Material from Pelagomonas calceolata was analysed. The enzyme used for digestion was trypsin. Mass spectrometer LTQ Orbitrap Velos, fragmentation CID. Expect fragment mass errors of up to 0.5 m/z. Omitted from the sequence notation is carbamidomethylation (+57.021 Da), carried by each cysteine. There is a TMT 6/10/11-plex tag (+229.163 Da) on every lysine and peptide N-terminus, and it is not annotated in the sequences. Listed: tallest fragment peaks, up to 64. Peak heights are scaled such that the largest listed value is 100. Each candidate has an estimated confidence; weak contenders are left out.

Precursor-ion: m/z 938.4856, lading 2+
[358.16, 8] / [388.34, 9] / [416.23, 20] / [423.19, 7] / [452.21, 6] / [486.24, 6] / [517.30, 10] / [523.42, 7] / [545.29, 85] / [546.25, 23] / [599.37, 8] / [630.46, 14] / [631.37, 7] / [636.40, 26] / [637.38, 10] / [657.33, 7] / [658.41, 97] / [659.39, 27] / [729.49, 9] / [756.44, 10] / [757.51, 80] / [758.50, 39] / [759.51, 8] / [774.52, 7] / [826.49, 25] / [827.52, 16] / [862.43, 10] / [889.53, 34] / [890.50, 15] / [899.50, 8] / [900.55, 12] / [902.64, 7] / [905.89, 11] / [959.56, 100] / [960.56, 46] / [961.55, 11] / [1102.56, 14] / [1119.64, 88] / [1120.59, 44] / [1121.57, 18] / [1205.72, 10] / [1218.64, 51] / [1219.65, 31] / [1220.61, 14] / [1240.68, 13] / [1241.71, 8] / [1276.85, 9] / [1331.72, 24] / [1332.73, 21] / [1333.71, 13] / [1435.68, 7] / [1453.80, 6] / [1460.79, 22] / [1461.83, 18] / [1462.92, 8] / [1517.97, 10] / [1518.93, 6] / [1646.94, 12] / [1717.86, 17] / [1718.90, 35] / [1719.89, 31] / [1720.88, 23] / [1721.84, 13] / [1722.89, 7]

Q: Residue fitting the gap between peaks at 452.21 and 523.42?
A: That is a gap of 71.21, so it matches alanine (A) (residue mass 71.04).

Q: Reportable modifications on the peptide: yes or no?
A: Modifications to report: none.

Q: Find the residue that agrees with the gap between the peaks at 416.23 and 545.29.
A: The distance between the peaks is 129.06, which fits the residue mass of glutamate (E), 129.04.

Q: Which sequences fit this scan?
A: WELVCPPEIAYGGR
Probability: 0.99

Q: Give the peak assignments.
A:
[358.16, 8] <unknown> / [388.34, 9] <a1> / [416.23, 20] <b1> / [423.19, 7] <unknown> / [452.21, 6] <y4> / [486.24, 6] <unknown> / [517.30, 10] <a2> / [523.42, 7] <y5> / [545.29, 85] <b2> / [546.25, 23] <b2 13C> / [599.37, 8] <unknown> / [630.46, 14] <a3> / [631.37, 7] <unknown> / [636.40, 26] <y6> / [637.38, 10] <y6 13C> / [657.33, 7] <y12-H2O++> / [658.41, 97] <b3> / [659.39, 27] <b3 13C> / [729.49, 9] <a4> / [756.44, 10] <unknown> / [757.51, 80] <b4> / [758.50, 39] <b4 13C> / [759.51, 8] <unknown> / [774.52, 7] <unknown> / [826.49, 25] <unknown> / [827.52, 16] <unknown> / [862.43, 10] <y8> / [889.53, 34] <a5> / [890.50, 15] <unknown> / [899.50, 8] <b5-H2O> / [900.55, 12] <unknown> / [902.64, 7] <unknown> / [905.89, 11] <unknown> / [959.56, 100] <y9> / [960.56, 46] <y9 13C> / [961.55, 11] <unknown> / [1102.56, 14] <y10-NH3> / [1119.64, 88] <y10> / [1120.59, 44] <y10 13C> / [1121.57, 18] <unknown> / [1205.72, 10] <unknown> / [1218.64, 51] <y11> / [1219.65, 31] <y11 13C> / [1220.61, 14] <unknown> / [1240.68, 13] <b8> / [1241.71, 8] <b8 13C> / [1276.85, 9] <unknown> / [1331.72, 24] <y12> / [1332.73, 21] <y12 13C> / [1333.71, 13] <unknown> / [1435.68, 7] <unknown> / [1453.80, 6] <unknown> / [1460.79, 22] <y13> / [1461.83, 18] <y13 13C> / [1462.92, 8] <unknown> / [1517.97, 10] <unknown> / [1518.93, 6] <unknown> / [1646.94, 12] <unknown> / [1717.86, 17] <unknown> / [1718.90, 35] <unknown> / [1719.89, 31] <unknown> / [1720.88, 23] <unknown> / [1721.84, 13] <unknown> / [1722.89, 7] <unknown>

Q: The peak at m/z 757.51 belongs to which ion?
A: Assignment for m/z 757.51: b4, i.e. the first 4 residues (WELV), charge 1+.

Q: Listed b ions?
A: b1, b2, b3, b4 and b8.

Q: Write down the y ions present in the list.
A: y4, y5, y6, y8, y9, y10, y11, y12 and y13.

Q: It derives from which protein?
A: peptidylprolyl isomerase (PECAL_4P12630, A0A8J2SJD6), residues 117 to 130.